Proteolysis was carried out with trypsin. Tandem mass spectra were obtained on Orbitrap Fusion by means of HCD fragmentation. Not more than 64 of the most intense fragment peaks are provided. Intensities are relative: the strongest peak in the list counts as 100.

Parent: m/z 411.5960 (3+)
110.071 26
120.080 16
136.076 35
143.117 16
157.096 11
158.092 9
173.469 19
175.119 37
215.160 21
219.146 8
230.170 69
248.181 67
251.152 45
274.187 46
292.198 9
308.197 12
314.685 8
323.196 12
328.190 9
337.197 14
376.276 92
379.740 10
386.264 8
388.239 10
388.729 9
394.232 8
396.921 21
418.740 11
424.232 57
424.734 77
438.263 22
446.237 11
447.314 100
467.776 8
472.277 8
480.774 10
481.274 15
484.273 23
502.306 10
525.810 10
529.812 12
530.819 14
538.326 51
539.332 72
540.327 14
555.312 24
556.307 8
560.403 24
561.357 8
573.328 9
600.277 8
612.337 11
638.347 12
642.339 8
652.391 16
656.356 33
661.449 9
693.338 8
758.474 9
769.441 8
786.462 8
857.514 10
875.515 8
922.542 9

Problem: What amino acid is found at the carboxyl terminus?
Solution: The residue is lysine (K).

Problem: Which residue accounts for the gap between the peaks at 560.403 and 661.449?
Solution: The interval measures 101.046 and matches threonine (T), residue mass 101.048.

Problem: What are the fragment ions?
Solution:
m/z 376.276: y(1)
m/z 447.314: y(2)
m/z 560.403: y(3)
m/z 661.449: y(4)
m/z 386.264: b(1)
m/z 251.152: b(2)++
m/z 337.197: b(4)++
m/z 786.462: b(5)
m/z 857.514: b(6)
m/z 484.273: b(2)-NH3
m/z 555.312: b(3)-NH3
m/z 656.356: b(4)-NH3
m/z 328.190: b(4)-H2O++
m/z 769.441: b(5)-NH3
m/z 758.474: a(5)
m/z 230.170: intact tag

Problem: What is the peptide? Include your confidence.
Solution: (tmt)-RDATLAK(tmt) (confidence 99%)

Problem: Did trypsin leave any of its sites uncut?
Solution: 1 altogether: after R1.

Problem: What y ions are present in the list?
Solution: y1, y2, y3 and y4.